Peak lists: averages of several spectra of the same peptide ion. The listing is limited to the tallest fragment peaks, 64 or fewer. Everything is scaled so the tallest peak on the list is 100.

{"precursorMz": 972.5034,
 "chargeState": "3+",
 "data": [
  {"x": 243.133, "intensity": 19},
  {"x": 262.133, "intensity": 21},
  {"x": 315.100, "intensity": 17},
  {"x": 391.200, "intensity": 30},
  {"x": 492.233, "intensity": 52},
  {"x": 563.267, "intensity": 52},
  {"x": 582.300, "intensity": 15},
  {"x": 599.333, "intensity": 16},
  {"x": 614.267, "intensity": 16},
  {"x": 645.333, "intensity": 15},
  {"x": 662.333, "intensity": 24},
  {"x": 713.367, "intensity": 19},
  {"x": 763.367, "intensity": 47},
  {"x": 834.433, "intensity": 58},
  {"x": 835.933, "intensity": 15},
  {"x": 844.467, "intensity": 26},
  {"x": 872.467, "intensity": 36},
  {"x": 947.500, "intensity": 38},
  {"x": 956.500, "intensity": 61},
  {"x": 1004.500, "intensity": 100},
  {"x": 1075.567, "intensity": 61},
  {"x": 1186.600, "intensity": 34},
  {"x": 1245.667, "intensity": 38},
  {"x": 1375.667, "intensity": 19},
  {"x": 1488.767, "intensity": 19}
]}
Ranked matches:
  RSNSVTAGVQADLELEGLAGLATVATEDK (probable, 90%)
Modified residues: none
Matched intensity: 82%
Bonds covered: 13 of 28
From protein: Disks large-associated protein 3 (Dlgap3, P97838)
Position in protein: 671-699
Protein's organism: Rattus norvegicus
Order taken from the database: R1-T6, A7-V9, Q10-D12, L13-E16, G17-L18, T26-E27, D28-K29
Peaks accounted for: 1004.50: y10, 956.50: b19++, 1075.57: y11, 834.43: y8, 492.23: y4, 563.27: y5, 763.37: y7, 1245.67: y13, 947.50: y9, 872.47: b9, 1186.60: b12, 844.47: a9, 662.33: y6, 262.13: y2, 243.13: internal-LE, 645.33: b6, 835.93: b16++

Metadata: Organism: Rattus norvegicus. Fragmentation by CID.